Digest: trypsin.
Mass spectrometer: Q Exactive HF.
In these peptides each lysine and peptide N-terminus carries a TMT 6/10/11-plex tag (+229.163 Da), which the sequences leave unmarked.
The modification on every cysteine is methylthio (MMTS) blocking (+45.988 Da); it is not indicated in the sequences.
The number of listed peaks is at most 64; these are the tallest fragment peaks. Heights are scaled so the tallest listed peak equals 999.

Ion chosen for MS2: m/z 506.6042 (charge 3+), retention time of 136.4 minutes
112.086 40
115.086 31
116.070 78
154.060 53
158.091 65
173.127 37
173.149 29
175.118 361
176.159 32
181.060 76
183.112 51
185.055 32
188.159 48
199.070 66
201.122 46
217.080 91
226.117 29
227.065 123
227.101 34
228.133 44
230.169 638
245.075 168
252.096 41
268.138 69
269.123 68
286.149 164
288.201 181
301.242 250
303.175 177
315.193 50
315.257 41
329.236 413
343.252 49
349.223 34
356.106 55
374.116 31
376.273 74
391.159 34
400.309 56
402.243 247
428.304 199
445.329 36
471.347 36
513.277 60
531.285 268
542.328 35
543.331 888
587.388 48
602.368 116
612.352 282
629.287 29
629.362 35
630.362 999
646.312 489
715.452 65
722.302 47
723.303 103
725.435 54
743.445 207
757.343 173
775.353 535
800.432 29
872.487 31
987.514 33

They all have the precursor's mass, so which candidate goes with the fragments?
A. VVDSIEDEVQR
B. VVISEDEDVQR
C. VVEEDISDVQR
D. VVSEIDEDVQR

A.

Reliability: high, 99%
Interpreted peaks: Imm-R-NH3 = 112.086; y1-NH3 = 158.091; int SI-CO = 173.127; y1 = 175.118; int SI-H2O = 183.112; int SI = 201.122; int ED-CO = 217.080; int ED-H2O = 227.065; int VQ = 228.133; whole tag = 230.169; int ED = 245.075; y2-NH3 = 286.149; a1 = 301.242; y2 = 303.175; b1 = 329.236; int EDE-H2O = 356.106; int EDE = 374.116; a2 = 400.309; y3 = 402.243; b2 = 428.304; y4-H2O = 513.277; y4 = 531.285; b3 = 543.331; a4 = 602.368; b4-H2O = 612.352; y5-NH3 = 629.287; b4 = 630.362; y5 = 646.312; a5 = 715.452; b5-H2O = 725.435; b5 = 743.445; y6-H2O = 757.343; y6 = 775.353; b6 = 872.487; b7 = 987.514